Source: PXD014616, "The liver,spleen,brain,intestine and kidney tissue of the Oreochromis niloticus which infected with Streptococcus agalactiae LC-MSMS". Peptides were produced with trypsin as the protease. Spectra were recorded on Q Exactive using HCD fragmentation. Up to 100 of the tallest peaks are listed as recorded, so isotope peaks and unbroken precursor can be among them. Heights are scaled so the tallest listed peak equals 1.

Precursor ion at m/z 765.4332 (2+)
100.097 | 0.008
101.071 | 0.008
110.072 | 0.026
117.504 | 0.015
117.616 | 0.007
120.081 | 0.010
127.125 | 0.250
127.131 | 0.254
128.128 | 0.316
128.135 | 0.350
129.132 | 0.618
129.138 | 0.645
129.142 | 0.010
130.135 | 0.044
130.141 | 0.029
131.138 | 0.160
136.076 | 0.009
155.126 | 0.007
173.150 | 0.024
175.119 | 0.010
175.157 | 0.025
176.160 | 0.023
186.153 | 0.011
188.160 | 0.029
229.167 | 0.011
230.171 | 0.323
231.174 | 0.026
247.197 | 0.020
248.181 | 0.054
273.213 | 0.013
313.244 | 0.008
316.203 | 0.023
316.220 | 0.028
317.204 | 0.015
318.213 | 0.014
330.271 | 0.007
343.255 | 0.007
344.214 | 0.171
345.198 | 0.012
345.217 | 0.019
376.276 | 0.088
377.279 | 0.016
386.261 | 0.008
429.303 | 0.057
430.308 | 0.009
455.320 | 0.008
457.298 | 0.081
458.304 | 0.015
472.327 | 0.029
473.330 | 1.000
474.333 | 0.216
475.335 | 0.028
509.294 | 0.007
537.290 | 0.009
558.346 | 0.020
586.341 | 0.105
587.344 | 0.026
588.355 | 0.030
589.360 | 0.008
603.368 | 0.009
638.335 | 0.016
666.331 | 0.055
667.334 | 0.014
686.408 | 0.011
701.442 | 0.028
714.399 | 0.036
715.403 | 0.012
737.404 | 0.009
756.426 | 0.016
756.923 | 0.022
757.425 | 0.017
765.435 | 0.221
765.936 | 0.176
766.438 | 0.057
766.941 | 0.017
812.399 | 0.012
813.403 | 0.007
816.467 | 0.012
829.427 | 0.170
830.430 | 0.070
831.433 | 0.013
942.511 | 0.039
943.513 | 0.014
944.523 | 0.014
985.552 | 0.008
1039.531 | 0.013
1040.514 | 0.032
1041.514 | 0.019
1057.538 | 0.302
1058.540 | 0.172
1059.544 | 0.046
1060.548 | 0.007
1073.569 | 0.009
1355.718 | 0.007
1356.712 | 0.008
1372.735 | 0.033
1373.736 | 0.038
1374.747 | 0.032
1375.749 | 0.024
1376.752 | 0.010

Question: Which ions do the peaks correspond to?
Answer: [(376.276, "y1 +K(tmt)"), (473.330, "y2 +P"), (588.355, "y3 +D"), (701.442, "y4 +I"), (816.467, "y5 +D"), (944.523, "y6 +Q"), (1073.569, "y7 +E"), (537.290, "y7++"), (344.214, "b1 +(tmt)-N"), (457.298, "b2 +L"), (586.341, "b3 +E"), (714.399, "b4 +Q"), (829.427, "b5 +D"), (942.511, "b6 +I"), (1057.538, "b7 +D"), (455.320, "y2-H2O"), (812.399, "b5-NH3"), (1039.531, "b7-H2O"), (1040.514, "b7-NH3"), (316.220, "a1"), (429.303, "a2"), (558.346, "a3"), (686.408, "a4"), (756.426, "parent-H2O++"), (756.923, "parent-NH3++"), (765.435, "parent++"), (101.071, "immonium Q"), (230.171, "cleaved tag"), (127.125, "reporter"), (127.131, "reporter"), (128.128, "reporter"), (128.135, "reporter"), (129.132, "reporter"), (129.138, "reporter"), (129.142, "reporter"), (130.135, "reporter"), (130.141, "reporter"), (131.138, "reporter"), (231.174, "cleaved tag M+1"), (345.217, "b1 M+1"), (377.279, "y1 M+1"), (430.308, "a2 M+1"), (458.304, "b2 M+1"), (474.333, "y2 M+1"), (475.335, "y2 M+2"), (587.344, "b3 M+1"), (589.360, "y3 M+1"), (715.403, "b4 M+1"), (757.425, "parent-NH3++ M+1"), (765.936, "parent++ M+1"), (766.438, "parent++ M+2"), (766.941, "parent++ M+3"), (813.403, "b5-NH3 M+1"), (830.430, "b5 M+1"), (831.433, "b5 M+2"), (943.513, "b6 M+1"), (1041.514, "b7-NH3 M+1"), (1058.540, "b7 M+1"), (1059.544, "b7 M+2"), (1060.548, "b7 M+3")]

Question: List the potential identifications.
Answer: {"(tmt)-NLEQDIDPK(tmt)": "99%"}

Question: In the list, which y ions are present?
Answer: y1, y2, y3, y4, y5, y6 and y7.

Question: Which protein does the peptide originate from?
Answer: Kallikrein-2 (LOC100699202, I3KCL4), residues 100 to 108.